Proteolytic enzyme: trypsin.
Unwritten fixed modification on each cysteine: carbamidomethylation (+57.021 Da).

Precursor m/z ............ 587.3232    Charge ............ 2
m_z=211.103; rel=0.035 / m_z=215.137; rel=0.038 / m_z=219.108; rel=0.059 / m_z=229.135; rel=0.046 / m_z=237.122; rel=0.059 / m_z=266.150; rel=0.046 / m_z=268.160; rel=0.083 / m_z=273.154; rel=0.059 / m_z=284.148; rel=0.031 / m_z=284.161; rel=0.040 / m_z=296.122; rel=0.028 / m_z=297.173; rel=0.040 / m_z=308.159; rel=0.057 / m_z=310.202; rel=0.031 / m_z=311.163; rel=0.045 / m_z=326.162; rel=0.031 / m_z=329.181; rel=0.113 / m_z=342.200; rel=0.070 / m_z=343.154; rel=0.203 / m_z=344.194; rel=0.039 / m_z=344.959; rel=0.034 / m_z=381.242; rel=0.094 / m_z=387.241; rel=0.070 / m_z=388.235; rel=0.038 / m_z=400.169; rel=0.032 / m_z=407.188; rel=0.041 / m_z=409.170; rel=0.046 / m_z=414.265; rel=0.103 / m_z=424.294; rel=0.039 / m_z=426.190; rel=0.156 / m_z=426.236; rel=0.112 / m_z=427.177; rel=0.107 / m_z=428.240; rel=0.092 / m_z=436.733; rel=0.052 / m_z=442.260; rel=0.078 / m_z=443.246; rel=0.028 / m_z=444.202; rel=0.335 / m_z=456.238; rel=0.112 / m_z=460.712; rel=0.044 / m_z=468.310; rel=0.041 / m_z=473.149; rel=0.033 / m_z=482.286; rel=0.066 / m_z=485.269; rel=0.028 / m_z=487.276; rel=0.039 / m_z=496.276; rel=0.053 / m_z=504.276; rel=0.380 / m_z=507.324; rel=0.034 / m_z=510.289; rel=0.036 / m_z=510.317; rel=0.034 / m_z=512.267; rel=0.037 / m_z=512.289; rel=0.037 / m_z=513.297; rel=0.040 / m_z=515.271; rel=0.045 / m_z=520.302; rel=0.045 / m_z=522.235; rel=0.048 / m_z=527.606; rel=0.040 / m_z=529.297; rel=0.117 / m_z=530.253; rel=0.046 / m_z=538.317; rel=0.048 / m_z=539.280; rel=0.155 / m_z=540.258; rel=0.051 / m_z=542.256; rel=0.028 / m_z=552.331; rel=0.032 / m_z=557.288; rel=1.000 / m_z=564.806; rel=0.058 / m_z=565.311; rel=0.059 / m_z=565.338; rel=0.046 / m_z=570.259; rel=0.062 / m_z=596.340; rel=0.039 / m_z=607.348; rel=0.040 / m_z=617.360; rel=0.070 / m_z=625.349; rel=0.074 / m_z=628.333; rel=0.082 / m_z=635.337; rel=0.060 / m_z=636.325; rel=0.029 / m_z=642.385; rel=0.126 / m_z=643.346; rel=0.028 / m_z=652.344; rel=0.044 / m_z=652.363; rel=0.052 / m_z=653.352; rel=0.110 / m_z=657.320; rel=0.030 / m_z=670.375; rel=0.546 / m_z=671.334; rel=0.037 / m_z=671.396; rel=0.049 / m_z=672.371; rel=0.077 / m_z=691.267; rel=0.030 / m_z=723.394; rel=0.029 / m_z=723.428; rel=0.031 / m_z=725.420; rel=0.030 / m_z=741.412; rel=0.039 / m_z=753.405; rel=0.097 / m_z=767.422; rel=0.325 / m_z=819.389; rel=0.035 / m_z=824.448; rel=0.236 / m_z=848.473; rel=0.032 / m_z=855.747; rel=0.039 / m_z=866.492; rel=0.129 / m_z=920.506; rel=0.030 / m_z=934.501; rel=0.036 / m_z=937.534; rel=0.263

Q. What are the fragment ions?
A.
237.122 y2 +FA
308.159 y3 +A
504.276 y5 +PV
617.360 y6 +I
215.137 b2 +IT
329.181 b3 +N
442.260 b4 +I
557.288 b5 +D
670.375 b6 +I
767.422 b7 +P
866.492 b8 +V
937.534 b9 +A
311.163 b3-H2O
539.280 b5-H2O
540.258 b5-NH3
652.363 b6-H2O
653.352 b6-NH3
848.473 b8-H2O
920.506 b9-NH3
414.265 a4
529.297 a5
342.200 int IDI
456.238 int NIDI

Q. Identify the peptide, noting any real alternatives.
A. ITNIDIPVAFA (confident)

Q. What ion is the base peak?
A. m/z 557.288 is b5: the first 5 residues (ITNID), charge 1+.

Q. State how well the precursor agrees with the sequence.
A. theoretical_mz=587.3293; error=-10.5 ppm.

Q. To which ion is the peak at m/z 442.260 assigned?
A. The ion at m/z 442.260 is b4, corresponding to the first 4 residues (ITNI), charge 1+.

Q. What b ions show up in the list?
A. b2, b3, b4, b5, b6, b7, b8 and b9.